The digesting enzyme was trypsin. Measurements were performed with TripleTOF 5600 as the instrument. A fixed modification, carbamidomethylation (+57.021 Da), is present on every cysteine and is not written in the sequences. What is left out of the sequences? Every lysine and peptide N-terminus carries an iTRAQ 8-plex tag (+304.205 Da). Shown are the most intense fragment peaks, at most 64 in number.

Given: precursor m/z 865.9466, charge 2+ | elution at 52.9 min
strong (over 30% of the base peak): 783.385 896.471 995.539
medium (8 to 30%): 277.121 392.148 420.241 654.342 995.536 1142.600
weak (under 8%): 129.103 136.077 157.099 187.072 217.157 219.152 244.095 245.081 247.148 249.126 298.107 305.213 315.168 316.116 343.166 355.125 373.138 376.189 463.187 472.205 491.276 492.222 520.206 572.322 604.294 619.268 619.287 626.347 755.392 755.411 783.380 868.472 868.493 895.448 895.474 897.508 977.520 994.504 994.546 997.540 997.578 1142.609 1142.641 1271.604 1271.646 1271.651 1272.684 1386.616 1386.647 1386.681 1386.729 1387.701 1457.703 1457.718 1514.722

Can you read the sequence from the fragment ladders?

The precursor's neutral mass is 1729.879 Da, given m/z 865.9466 and charge 2+.

Here is the b series, read from the N-terminus and starting from a proton (1.007):
b1 420.241: +419.234 = D with the terminal +304.21
b2 491.276: +71.035 = A
b3 654.342: +163.066 = Y
b4 783.385: +129.043 = E
b5 896.471: +113.086 = L/I
b6 995.536: +99.065 = V
b7 1142.600: +147.064 = F
b8 1271.646: +129.046 = E
b9 1386.681: +115.035 = D
b10 1457.703: +71.022 = A
b11 1514.722: +57.019 = G
From the final b ion to the full peptide (MH+, water subtracted): 198.15 = a mass that would fit V + V

Combined: DAYELVFEDAG<198.15>. These steps give only the mass of each gap. Mass does not tell L from I, so L stands for either.

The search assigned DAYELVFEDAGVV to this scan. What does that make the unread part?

198.15: VV, 198.137 by calculation
Calculated mass 1729.872 Da; observed 1729.879 Da.

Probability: 0.99
Matched peaks: b5 (896.471), b4 (783.385), FED internal (392.148), b6 (995.536), b3 (654.342), b7 (1142.600), b1 (420.241), FE internal (277.121), b2 (491.276), DAG internal (244.095), b9 (1386.681), FE-CO internal (249.126), GV-CO internal (129.103), a5 (868.472), b8 (1271.646), Imm-Y (136.077), y2 (217.157), b6-H2O (977.520), GV internal (157.099), a3 (626.347), EDAG internal (373.138), a4 (755.392), DA internal (187.072), EDA internal (316.116), b11 (1514.722), intact tag (305.213), VFE internal (376.189), b10 (1457.703)